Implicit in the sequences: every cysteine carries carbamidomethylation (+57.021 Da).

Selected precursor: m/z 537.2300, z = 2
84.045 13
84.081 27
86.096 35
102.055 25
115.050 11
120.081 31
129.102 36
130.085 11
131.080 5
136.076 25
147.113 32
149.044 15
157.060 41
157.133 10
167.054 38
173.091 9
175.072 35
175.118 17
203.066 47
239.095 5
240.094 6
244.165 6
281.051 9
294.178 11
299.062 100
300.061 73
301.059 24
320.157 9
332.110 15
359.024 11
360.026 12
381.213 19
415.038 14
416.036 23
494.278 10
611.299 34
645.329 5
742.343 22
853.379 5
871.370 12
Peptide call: SDEMTESFK, probability 90%
Modifications: none
Bonds covered: 6 of 8
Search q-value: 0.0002
Protein: Nuclear GTP-binding protein NUG1 (NUG1, P40010)
Residues: 386-394
Organism: Saccharomyces cerevisiae
Observed mass: 1072.445 Da
Peak assignments:
| m/z | ion |
|---|---|
| 147.113 | y1 |
| 294.178 | y2 |
| 381.213 | y3 |
| 611.299 | y5 |
| 742.343 | y6 |
| 871.370 | y7 |
| 203.066 | b2 |
| 332.110 | b3 |
| 129.102 | y1-H2O |
| 130.085 | y1-NH3 |
| 853.379 | y7-H2O |
| 175.072 | a2 |
| 84.045 | imm(E-H2O) |
| 84.081 | imm(K-NH3) |
| 102.055 | imm(E) |
| 120.081 | imm(F) |

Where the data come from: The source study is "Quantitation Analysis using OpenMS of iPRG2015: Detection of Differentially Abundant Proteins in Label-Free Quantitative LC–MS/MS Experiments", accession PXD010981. Sample source (organism): Saccharomyces cerevisiae. Sample conditions: strain: S288c (ATCC 204508); material: tryptic digest of whole cells with spiked-in protein digests; spike-in mixture: sample 1. Protein digestion was performed with trypsin. The mass spectrometer used was Q Exactive, with HCD as the fragmentation method.